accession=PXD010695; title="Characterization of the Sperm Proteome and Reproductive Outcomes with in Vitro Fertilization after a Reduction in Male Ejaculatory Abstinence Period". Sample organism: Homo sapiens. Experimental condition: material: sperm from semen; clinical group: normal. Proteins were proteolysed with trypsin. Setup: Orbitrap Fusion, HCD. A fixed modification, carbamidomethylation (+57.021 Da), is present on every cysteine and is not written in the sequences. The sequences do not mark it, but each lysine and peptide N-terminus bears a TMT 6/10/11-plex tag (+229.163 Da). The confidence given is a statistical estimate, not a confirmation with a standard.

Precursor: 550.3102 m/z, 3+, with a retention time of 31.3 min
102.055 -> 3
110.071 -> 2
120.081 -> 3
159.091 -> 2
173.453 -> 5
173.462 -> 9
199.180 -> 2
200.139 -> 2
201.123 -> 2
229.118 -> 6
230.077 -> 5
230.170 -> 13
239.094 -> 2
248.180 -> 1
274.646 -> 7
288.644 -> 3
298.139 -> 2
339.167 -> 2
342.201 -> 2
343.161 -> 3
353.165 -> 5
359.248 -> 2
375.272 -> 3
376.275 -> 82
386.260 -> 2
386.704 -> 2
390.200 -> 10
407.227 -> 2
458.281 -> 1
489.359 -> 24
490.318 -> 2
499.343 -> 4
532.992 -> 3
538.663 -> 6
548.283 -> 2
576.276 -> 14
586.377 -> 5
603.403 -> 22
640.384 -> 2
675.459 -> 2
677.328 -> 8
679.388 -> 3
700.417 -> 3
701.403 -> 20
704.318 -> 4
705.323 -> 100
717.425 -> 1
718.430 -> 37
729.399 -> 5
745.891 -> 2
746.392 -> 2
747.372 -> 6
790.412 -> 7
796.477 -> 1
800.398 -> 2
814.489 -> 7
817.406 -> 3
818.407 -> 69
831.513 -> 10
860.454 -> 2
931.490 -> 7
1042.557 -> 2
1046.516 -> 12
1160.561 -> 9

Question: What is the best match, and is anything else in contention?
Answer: CWEIIDNIK [0.99]

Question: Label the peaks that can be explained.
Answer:
- 102.055: immonium E
- 159.091: immonium W
- 201.123: ID-CO internal
- 229.118: ID internal
- 230.077: DN internal
- 230.170: intact tag
- 342.201: IID internal
- 343.161: IDN internal
- 359.248: y1-NH3
- 376.275: y1
- 390.200: b1
- 489.359: y2
- 548.283: a2
- 576.276: b2
- 586.377: y3-NH3
- 603.403: y3
- 677.328: a3
- 700.417: y4-H2O
- 701.403: y4-NH3
- 705.323: b3
- 718.430: y4
- 790.412: a4
- 800.398: b4-H2O
- 814.489: y5-NH3
- 818.407: b4
- 831.513: y5
- 931.490: b5
- 1046.516: b6
- 1160.561: b7

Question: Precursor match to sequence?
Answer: Using the theoretical m/z of 550.3093, one obtains an error of +1.7 ppm.

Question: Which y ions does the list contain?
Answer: y1, y2, y3, y4 and y5.